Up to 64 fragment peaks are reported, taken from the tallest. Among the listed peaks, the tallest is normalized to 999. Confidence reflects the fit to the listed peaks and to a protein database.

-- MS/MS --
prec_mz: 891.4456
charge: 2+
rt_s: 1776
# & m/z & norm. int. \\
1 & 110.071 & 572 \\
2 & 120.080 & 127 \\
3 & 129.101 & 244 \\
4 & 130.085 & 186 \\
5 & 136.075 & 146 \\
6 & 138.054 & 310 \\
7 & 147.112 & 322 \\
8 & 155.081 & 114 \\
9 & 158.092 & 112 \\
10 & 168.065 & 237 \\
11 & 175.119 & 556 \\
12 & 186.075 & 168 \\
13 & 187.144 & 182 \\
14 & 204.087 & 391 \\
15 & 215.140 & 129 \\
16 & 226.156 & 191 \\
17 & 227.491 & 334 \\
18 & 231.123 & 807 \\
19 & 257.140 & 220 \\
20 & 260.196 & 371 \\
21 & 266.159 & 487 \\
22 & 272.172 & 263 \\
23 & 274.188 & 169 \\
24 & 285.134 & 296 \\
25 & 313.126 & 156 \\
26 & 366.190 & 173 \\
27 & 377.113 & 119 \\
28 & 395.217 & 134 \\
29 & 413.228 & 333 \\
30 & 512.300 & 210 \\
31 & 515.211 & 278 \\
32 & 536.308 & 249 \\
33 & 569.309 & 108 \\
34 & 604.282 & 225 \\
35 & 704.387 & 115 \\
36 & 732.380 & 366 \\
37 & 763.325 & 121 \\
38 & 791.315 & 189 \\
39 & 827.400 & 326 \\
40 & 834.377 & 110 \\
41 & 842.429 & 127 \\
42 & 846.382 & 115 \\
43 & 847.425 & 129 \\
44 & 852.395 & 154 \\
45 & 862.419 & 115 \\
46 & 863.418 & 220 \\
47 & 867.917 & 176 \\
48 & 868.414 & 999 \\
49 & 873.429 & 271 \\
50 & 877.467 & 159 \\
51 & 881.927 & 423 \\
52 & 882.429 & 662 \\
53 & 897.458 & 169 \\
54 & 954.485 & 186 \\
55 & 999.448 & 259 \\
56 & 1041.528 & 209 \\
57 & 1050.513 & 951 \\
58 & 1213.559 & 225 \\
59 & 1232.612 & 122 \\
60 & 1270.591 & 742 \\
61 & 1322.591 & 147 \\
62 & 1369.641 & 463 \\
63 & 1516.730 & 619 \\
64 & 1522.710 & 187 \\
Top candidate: KHFVGYPTNSDFELK
Assignment confidence: 99%
Close rivals: -
Calculated mass: 1780.8784 Da
Mass error: -1.0 ppm
Bond coverage: 10 of 14
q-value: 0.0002
Protein match: Prostaglandin reductase 1 (PTGR1, Q3SZJ4)
Protein's organism: Bos taurus
Neutral mass: 1780.877 Da
Residues the ladder does not order: P7-T8, N9-D11, F12-E13
Annotated peaks:
- 110.071: imm(H)
- 120.080: imm(F)
- 129.101: y1-H2O
- 130.085: y1-NH3
- 136.075: imm(Y)
- 147.112: y1
- 257.140: internal HF-CO
- 260.196: y2
- 266.159: b2
- 285.134: internal HF
- 395.217: b3-H2O
- 413.228: b3
- 512.300: b4
- 515.211: internal PTNSD
- 536.308: y4
- 569.309: b5
- 704.387: a6
- 732.380: b6
- 827.400: y14++
- 852.395: y7
- 882.429: parent-H2O++
- 1050.513: y9
- 1213.559: y10
- 1270.591: y11
- 1369.641: y12
- 1516.730: y13
- 1522.710: b13

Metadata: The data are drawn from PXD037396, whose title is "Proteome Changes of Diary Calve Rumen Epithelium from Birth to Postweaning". The sample material stems from Bos taurus. Experimental condition: strain: Holstein; material: rumen epithelium. Protease: trypsin. The peptide ions were fragmented by HCD; the mass spectrometer was Q Exactive HF.